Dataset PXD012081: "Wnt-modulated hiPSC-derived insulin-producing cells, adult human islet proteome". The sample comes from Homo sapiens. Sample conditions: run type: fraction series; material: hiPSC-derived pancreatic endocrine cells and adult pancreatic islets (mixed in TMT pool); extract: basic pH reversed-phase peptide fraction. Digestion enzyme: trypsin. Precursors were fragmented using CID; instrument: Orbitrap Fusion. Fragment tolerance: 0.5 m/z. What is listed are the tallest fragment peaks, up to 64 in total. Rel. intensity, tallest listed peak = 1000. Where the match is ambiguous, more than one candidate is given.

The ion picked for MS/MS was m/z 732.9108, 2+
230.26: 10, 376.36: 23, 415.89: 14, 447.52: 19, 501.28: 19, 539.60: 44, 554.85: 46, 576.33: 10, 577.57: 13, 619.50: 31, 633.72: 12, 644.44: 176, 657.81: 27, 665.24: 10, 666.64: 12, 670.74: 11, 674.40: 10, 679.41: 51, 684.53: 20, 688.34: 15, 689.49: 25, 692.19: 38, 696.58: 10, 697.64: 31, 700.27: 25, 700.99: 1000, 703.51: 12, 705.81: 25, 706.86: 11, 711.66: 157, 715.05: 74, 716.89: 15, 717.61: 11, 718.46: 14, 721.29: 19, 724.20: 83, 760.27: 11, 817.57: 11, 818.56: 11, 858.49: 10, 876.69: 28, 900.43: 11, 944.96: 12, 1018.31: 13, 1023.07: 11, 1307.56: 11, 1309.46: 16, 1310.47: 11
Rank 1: (+229.16)-AAEM(+15.99)ELQAK(+229.16) [80%]
Peaks accounted for: 376.36 y(1), 724.20 prec-H2O++